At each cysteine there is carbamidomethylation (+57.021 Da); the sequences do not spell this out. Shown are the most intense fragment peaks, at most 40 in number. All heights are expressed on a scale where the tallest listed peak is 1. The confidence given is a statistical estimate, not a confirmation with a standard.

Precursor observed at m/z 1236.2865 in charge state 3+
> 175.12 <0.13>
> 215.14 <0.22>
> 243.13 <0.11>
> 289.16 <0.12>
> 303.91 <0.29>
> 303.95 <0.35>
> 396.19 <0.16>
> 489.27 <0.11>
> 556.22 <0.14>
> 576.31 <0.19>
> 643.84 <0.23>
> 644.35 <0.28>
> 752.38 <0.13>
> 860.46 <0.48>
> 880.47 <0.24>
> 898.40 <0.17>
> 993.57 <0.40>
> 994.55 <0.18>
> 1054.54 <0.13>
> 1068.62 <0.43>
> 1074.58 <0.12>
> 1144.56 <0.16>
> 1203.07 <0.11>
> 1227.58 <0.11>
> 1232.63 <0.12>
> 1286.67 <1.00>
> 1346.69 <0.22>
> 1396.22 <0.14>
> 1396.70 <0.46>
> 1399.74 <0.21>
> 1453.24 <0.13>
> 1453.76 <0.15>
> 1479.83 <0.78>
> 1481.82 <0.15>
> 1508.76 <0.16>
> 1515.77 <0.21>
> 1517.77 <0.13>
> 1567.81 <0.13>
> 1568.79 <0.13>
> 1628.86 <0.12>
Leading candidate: EIGNCTQITNLDLQHNDLLDLPDTIGNLSSLNR
Probability: 90%
Monoisotopic mass: 3705.8268 Da | Share of listed intensity explained: 43% | Protein match: Leucine-rich repeat protein SHOC-2 (Shoc2, O88520) | Protein positions: 256-288 | Protein's organism: Mus musculus | Observed mass: 3705.838 Da
Assigned peaks:
m/z 1286.67: y12
m/z 860.46: y8
m/z 644.35: y12++ isotope
m/z 643.84: y12++
m/z 215.14: a2
m/z 1399.74: y13
m/z 576.31: y5
m/z 898.40: b8-H2O
m/z 396.19: b4-H2O
m/z 556.22: b5-H2O
m/z 1396.22: y25++
m/z 175.12: y1
m/z 1074.58: y10
m/z 289.16: y2
m/z 1227.58: b11-NH3
m/z 243.13: b2
m/z 489.27: y4

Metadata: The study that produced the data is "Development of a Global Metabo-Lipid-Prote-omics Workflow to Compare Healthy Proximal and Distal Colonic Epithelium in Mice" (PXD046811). The origin of the sample is Mus musculus. Experimental condition: genotype: wild type; health: healthy. The sample was digested using trypsin. Mass spectrometer: Q Exactive HF-X. Fragmentation method: HCD.